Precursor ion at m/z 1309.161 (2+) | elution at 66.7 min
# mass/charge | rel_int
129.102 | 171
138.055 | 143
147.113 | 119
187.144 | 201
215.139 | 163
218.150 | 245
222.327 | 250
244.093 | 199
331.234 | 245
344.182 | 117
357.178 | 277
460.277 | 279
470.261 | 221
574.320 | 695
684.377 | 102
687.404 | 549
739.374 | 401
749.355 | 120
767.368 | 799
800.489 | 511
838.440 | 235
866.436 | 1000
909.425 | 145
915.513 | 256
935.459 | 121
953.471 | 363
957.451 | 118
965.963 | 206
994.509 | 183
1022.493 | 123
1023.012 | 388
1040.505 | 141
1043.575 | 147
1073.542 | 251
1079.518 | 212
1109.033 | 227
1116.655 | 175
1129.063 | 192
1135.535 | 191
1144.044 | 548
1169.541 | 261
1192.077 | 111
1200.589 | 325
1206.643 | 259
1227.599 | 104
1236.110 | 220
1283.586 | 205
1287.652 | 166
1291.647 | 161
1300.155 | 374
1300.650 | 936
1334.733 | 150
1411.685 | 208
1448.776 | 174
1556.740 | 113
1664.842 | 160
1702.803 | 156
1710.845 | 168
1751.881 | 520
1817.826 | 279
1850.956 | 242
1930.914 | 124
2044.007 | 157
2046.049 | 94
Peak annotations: 147.113: y1, 218.150: y2, 331.234: y3, 460.277: y4, 574.320: y5, 687.404: y6, 800.489: y7, 915.513: y8, 1043.575: y9, 1206.643: y10, 1334.733: y11, 1448.776: y12, 1664.842: y14, 1751.881: y15, 1850.956: y16, 994.509: y17++, 1023.012: y18++, 1073.542: y19++, 215.139: b2, 344.182: b3, 767.368: b7, 866.436: b8, 953.471: b9, 1040.505: b10, 1169.541: b11, 1283.586: b12, 1411.685: b13, 1702.803: b15, 1817.826: b16, 909.425: b16++, 1930.914: b17, 965.963: b17++, 2044.007: b18, 1079.518: b19++, 1144.044: b20++, 1200.589: b21++, 1236.110: b22++, 129.102: y1-H2O, 1129.063: y20-NH3++, 749.355: b7-H2O, 935.459: b9-H2O, 1556.740: b14-H2O, 957.451: b17-NH3++, 1135.535: b20-NH3++, 1192.077: b21-NH3++, 1227.599: b22-NH3++, 187.144: a2, 739.374: a7, 838.440: a8, 1300.155: precursor-H2O++, 1300.650: precursor-NH3++, 244.093: EN internal, 357.178: QDI internal, 470.261: QDIL internal
Likeliest peptide: TLEQTGHVSSENKYQDILNEIAK
Match probability: 0.99
PTMs: none
From protein: Ras GTPase-activating-like protein IQGAP2 (IQGAP2, Q13576)
Species: Homo sapiens
Measured neutral mass: 2616.307 Da

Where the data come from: The sample is from Homo sapiens. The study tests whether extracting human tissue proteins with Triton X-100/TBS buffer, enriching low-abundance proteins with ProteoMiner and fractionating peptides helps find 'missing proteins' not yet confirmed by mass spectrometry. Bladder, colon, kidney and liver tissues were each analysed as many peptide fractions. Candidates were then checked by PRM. Sample details: material: kidney tissue; method: LC-MS/MS, Q Exactive HF. The protease here was trypsin. Ions fragmented via HCD.